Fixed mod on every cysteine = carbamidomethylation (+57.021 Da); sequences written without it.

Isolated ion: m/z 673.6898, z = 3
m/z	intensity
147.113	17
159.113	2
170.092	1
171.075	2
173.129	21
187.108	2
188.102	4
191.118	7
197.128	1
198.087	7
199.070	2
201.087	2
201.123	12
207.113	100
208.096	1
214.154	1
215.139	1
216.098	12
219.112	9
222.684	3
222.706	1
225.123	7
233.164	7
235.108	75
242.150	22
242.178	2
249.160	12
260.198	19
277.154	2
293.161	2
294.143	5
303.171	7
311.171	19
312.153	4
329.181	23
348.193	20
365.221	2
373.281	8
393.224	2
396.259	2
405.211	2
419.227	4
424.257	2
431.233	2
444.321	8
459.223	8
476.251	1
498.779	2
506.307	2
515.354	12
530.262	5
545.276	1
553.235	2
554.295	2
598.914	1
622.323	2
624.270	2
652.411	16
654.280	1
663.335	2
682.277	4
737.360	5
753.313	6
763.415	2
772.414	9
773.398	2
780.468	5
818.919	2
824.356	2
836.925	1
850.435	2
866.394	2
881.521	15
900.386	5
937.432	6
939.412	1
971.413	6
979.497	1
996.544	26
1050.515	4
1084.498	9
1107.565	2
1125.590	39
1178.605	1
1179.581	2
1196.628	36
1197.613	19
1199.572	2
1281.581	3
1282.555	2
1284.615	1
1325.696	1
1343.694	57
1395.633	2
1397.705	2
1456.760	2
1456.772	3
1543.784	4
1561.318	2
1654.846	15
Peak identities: 147.113 = y1+; 173.129 = int SI-CO; 188.102 = int QS-CO; 191.118 = int FA-CO; 198.087 = int QS-H2O; 201.087 = int AE; 201.123 = int SI; 207.113 = a2+; 214.154 = int IQ-CO; 216.098 = int QS; 219.112 = int FA; 235.108 = b2+; 242.150 = int IQ; 249.160 = int YI-CO; 260.198 = y2+; 277.154 = int YI; 311.171 = int IQS-H2O; 329.181 = int IQS; 348.193 = b3+; 373.281 = y3+; 393.224 = int HAAL; 405.211 = int YIQ; 419.227 = int SIFA; 444.321 = y4+; 459.223 = b4-NH3+; 476.251 = b4+; 498.779 = y9++; 515.354 = y5+; 545.276 = b5-H2O+; 554.295 = y10-H2O++; 652.411 = y6+; 663.335 = y12-H2O++; 763.415 = y14-H2O++; 772.414 = y14++; 780.468 = y7+; 881.521 = y8+; 996.544 = y9+; 1107.565 = y10-H2O+; 1125.590 = y10+; 1178.605 = y11-H2O+; 1179.581 = y11-NH3+; 1196.628 = y11+; 1325.696 = y12-H2O+; 1343.694 = y12+; 1456.772 = y13+; 1543.784 = y14+; 1654.846 = y15-NH3+
Assignment: AYIQSIFAEDTQHAALLK
Match probability: 99%
Next best: none in contention
Mods: none | Error: +0.1 ppm | Matched intensity: 81% | Cleavages seen: 16 of 17

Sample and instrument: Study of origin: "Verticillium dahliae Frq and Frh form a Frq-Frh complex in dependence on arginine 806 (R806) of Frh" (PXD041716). Species sampled: Verticillium dahliae JR2. Sample conditions: strain: JR2; material: mycelium; medium: simulated xylem medium; time: 2 days; extract: GFP pull-down eluate. The peptides come from proteins digested with trypsin. Tandem mass spectra were obtained on Q Exactive HF. Charge deconvolution was applied to those fragments whose charge was readable.